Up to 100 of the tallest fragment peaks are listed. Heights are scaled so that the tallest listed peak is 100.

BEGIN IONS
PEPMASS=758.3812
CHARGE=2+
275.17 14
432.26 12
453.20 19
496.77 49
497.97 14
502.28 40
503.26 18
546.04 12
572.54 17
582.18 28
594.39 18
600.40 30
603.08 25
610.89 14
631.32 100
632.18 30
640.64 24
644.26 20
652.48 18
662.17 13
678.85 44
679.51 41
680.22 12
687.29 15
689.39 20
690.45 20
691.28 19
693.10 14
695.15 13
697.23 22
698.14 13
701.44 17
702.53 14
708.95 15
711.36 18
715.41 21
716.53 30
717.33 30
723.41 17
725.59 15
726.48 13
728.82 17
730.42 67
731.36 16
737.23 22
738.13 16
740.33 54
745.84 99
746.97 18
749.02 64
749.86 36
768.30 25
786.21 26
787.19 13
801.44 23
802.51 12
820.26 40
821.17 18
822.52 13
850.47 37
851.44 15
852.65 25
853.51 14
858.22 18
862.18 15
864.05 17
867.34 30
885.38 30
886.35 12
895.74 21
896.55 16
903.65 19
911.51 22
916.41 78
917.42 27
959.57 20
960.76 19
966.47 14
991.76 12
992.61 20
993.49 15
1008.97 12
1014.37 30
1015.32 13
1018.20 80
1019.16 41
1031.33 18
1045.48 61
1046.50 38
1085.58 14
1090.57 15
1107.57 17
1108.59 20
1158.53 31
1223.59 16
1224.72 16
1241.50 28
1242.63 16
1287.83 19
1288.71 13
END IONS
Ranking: {"EVELEDAVENIGAK": "near certain, 99%"}
Modified residues: none
Calculated monoisotopic mass: 1514.7464 Da
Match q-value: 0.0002
Organism: Ceratopteris richardii
Observed mass: 1514.748 Da
Order taken from the database: E1-V2, N10-I11, G12-K14
Peak identities:
| m/z | ion |
|---|---|
| 275.17 | y3 |
| 453.20 | b4-H2O |
| 502.28 | y5 |
| 503.26 | y5 M+1 |
| 582.18 | b5-H2O |
| 600.40 | b5 |
| 631.32 | y6 |
| 632.18 | y6 M+1 |
| 644.26 | y12++ |
| 687.29 | a6 |
| 697.23 | b6-H2O |
| 698.14 | b6-H2O M+1 |
| 715.41 | b6 |
| 730.42 | y7 |
| 731.36 | y7 M+1 |
| 749.02 | prec-H2O++ |
| 768.30 | b7-H2O |
| 801.44 | y8 |
| 802.51 | y8 M+1 |
| 867.34 | b8-H2O |
| 885.38 | b8 |
| 886.35 | b8 M+1 |
| 916.41 | y9 |
| 917.42 | y9 M+1 |
| 1014.37 | b9 |
| 1015.32 | b9 M+1 |
| 1045.48 | y10 |
| 1046.50 | y10 M+1 |
| 1158.53 | y11 |
| 1223.59 | b11-H2O |
| 1224.72 | b11-H2O M+1 |
| 1241.50 | b11 |
| 1242.63 | b11 M+1 |

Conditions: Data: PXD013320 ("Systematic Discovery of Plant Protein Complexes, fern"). The sample derives from Ceratopteris richardii. Sample details: run type: fraction series; material: frond extract; extract: native extract, size exclusion chromatography. Enzyme: trypsin. For these measurements the instrument was Orbitrap Fusion. MS2 resolution: low (0.5 m/z tolerance).